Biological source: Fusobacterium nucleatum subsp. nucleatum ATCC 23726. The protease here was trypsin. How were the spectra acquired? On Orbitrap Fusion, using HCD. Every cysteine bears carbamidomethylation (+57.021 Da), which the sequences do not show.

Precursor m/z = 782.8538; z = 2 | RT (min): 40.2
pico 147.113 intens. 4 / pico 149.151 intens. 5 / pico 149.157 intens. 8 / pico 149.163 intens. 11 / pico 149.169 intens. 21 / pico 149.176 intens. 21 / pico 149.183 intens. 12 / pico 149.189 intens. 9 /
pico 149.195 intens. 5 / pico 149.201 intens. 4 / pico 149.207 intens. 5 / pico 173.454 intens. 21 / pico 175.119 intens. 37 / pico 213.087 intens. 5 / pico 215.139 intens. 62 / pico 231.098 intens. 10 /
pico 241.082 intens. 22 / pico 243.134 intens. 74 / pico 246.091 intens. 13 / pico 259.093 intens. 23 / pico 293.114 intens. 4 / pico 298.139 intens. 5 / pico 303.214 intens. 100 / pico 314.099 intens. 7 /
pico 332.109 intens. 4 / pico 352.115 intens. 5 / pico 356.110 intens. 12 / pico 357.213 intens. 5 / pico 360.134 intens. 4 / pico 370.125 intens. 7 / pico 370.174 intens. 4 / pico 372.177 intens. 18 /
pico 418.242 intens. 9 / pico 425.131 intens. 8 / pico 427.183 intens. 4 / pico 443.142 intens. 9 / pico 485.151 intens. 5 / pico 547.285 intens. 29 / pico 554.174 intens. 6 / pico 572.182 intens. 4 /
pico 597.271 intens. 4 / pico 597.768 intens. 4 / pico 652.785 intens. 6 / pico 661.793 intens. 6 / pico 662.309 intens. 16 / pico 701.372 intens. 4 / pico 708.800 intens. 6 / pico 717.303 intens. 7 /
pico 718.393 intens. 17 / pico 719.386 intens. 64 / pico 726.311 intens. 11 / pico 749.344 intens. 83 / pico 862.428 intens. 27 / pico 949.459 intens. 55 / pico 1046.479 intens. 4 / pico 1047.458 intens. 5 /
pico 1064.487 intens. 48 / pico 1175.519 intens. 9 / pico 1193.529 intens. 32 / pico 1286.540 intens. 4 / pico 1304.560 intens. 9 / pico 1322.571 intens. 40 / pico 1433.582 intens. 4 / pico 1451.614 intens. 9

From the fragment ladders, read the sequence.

Since the precursor at m/z 782.8538 has charge 2+, its neutral mass is 1563.693 Da.

y-ion ladder, read starting at the C-terminus, from H2O plus a proton (19.018):
y1 175.119: +156.101 = R
y2 303.214: +128.095 = K
y3 418.242: +115.028 = D
y4 547.285: +129.043 = E
y5 662.309: +115.024 = D
y6 749.344: +87.035 = S
y7 862.428: +113.084 = L/I
y8 949.459: +87.031 = S
y9 1064.487: +115.028 = D
y10 1193.529: +129.042 = E
y11 1322.571: +129.042 = E
y12 1451.614: +129.043 = E
Spacing between the final y ion and MH+: 113.09 = L/I

Starting from a proton (1.007), the b series reads from the N-terminus:
b2 243.134: +242.127 = a gap (could be E + L/I, or K + N, in either order)
b3 372.177: +129.043 = E

The peptide that matches is IEEEDSLSDEDKR, with a calculated mass of 1563.690 Da. The ladders do not distinguish L from I.

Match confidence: almost certain, 99%
Matched peaks: 175.119 = y1, 215.139 = a2, 231.098 = int. EE-CO, 241.082 = int. EE-H2O, 243.134 = b2, 259.093 = int. EE, 303.214 = y2, 314.099 = int. EDS-H2O, 332.109 = int. EDS, 372.177 = b3, 418.242 = y3, 547.285 = y4, 597.271 = y10 2+, 597.768 = y10 2+ iso1, 652.785 = y11-H2O 2+, 661.793 = y11 2+, 662.309 = y5, 717.303 = y12-H2O 2+, 726.311 = y12 2+, 749.344 = y6, 862.428 = y7, 949.459 = y8, 1046.479 = y9-H2O, 1047.458 = y9-NH3, 1064.487 = y9, 1175.519 = y10-H2O, 1193.529 = y10, 1304.560 = y11-H2O, 1322.571 = y11, 1451.614 = y12